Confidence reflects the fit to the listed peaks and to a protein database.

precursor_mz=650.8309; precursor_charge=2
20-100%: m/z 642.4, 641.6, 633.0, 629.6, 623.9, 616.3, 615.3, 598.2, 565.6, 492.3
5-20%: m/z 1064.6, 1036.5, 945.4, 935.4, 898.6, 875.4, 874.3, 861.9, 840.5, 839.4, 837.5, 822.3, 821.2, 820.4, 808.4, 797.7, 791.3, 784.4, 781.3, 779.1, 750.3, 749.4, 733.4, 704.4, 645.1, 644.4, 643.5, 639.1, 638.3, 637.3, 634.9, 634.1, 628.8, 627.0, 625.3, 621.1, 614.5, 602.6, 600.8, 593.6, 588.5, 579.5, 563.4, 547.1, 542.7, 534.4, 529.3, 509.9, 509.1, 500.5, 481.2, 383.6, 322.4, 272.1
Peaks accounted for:
492.3	y4
563.4	y5 +A
749.4	y7 +VS
820.4	y8 +A
935.4	y9 +D
1036.5	y10 +T
481.2	b4
791.3	b8-H2O
781.3	a8
641.6	precursor-H2O²⁺
750.3	y7 isotope
Top hit: YTTDAVSAGIFR - confident
Modifications: none
Formula: C58H89N15O19
Calculated mass: 1299.6459 Da
Error: +1.0 ppm
Explained intensity: 21%
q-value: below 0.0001
Measured neutral mass: 1299.647 Da
Residues the ladder does not order: Y1-T2, V6-S7, G9-R12

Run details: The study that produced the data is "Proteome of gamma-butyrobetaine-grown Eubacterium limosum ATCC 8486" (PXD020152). The sample is from Eubacterium limosum. Sample details: strain: ATCC 8486; genome: CP019962.1; material: cells; treatment: gamma-butyrobetaine as growth substrate; dose: 50 mM; medium: defined anaerobic low salt medium. enzyme=trypsin. Measurements were performed with Orbitrap Fusion as the instrument. The fragment scans are low resolution (about ±0.5 m/z).